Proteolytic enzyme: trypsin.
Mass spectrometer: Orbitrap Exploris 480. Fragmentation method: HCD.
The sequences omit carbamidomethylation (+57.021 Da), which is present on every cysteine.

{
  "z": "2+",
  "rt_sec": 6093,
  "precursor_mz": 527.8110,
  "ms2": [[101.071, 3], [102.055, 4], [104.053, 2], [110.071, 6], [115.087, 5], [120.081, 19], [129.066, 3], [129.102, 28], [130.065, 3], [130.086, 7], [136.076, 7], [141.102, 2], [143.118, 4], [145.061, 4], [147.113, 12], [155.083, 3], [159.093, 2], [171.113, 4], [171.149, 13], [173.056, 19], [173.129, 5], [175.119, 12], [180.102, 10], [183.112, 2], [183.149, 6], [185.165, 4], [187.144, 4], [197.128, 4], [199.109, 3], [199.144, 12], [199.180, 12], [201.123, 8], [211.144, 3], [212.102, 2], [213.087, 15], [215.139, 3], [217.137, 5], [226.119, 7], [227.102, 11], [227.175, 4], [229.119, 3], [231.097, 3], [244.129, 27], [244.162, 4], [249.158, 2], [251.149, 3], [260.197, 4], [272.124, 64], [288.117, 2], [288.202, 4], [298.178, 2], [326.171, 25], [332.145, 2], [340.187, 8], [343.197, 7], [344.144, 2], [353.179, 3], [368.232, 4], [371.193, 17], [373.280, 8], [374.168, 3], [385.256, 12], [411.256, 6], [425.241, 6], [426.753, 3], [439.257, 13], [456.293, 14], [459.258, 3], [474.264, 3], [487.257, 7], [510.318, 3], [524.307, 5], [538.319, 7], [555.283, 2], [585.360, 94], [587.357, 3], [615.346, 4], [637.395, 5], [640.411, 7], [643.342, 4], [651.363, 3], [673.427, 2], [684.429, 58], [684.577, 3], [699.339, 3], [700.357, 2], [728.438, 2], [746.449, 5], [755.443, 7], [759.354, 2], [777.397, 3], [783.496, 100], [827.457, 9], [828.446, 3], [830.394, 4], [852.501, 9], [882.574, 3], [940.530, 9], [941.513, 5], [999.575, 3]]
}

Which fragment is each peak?
147.113 (y1), 260.197 (y2), 373.280 (y3), 585.360 (y5), 684.429 (y6), 783.496 (y7), 173.056 (b2), 272.124 (b3), 371.193 (b4), 129.102 (y1-H2O), 130.086 (y1-NH3), 353.179 (b4-H2O), 145.061 (a2), 244.129 (a3), 343.197 (a4), 171.149 (internal VV-CO), 197.128 (internal VP), 199.144 (internal VV), 199.180 (internal LI-CO), 201.123 (internal DL-CO), 213.087 (internal PD), 227.175 (internal LI), 229.119 (internal DL), 326.171 (internal PDL), 425.241 (internal VPDL), 439.257 (internal PDLI)

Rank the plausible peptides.
DGVVVPDLIK
Confidence: secure, 99%
Likely co-fragmented peptide: IKPELFPDIAAPIR [z=3] - 175.119 (y1), 288.202 (y2), 385.256 (y3), 456.293 (y4), 640.411 (y6), 728.438 (b6), 755.443 (y7)